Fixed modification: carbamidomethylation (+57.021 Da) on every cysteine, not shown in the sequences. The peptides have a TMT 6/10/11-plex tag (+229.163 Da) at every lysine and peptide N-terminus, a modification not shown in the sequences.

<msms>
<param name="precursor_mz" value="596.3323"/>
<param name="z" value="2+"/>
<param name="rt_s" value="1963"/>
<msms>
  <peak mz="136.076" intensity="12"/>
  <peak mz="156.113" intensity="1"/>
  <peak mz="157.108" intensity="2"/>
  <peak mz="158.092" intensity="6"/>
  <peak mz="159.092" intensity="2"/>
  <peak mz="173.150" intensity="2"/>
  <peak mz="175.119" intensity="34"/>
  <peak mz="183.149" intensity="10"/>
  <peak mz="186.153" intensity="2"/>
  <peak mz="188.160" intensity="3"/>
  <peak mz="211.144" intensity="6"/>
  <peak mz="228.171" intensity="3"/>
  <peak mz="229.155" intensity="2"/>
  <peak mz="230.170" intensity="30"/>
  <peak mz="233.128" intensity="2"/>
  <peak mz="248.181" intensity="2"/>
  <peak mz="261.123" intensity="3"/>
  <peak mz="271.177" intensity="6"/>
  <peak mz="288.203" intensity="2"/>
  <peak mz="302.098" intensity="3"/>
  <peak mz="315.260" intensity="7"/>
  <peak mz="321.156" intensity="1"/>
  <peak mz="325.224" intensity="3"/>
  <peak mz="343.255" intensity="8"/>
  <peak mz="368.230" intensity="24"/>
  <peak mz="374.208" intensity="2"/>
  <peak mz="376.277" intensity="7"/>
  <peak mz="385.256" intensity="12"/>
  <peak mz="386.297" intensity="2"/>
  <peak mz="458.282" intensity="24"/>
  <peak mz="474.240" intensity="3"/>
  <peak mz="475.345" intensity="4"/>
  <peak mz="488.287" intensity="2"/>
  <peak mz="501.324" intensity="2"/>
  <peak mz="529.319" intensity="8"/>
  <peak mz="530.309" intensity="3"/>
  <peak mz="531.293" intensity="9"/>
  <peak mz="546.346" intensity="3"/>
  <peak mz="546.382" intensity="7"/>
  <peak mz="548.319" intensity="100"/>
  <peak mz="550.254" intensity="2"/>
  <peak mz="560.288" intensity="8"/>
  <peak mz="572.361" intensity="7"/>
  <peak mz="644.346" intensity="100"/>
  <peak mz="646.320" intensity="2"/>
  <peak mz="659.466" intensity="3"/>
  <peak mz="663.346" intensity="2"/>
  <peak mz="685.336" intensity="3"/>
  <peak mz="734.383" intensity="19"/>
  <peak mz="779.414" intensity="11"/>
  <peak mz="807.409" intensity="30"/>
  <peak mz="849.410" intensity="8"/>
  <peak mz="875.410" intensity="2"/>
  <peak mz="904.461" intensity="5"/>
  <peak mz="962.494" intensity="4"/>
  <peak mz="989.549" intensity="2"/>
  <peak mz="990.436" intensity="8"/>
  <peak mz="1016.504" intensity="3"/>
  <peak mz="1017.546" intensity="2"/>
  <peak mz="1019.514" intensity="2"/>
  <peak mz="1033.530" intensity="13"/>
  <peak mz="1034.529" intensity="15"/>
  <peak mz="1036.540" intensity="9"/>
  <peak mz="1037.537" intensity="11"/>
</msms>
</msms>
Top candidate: LDADYPLR, 0.99
Modified residues: only the fixed ones
Elemental formula: C51[13C]4H87N12[15N]O16
Calculated mass: 1190.6498 Da
Matched intensity: 78%
Bonds covered: 7 of 7
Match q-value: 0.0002
Source protein: Density-regulated protein (Denr, B0BNB2)
Position in protein: 19-26
Species: Rattus norvegicus
Precursor neutral mass: 1190.650 Da
Stretches of unproven order: none
Labelled peaks: 136.08: imm. Y, 157.11: y1-H2O, 158.09: y1-NH3, 175.12: y1, 183.15: int(PL-CO), 211.14: int(PL), 230.17: tag ion, 233.13: int(YP-CO), 261.12: int(YP), 271.18: y2-NH3, 288.20: y2, 302.10: int(DAD), 315.26: a1, 343.26: b1, 368.23: y3-NH3, 374.21: int(YPL), 385.26: y3, 458.28: b2, 501.32: a3, 529.32: b3, 530.31: y4-H2O, 531.29: y4-NH3, 548.32: y4, 644.35: b4, 646.32: y5-NH3, 663.35: y5, 734.38: y6, 779.41: a5, 807.41: b5, 849.41: y7, 904.46: b6, 989.55: a7, 1017.55: b7

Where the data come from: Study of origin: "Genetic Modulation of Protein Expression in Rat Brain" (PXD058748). The sample material stems from Rattus norvegicus. Proteolysis: trypsin. The spectra come from Orbitrap Fusion, and fragmentation was by HCD.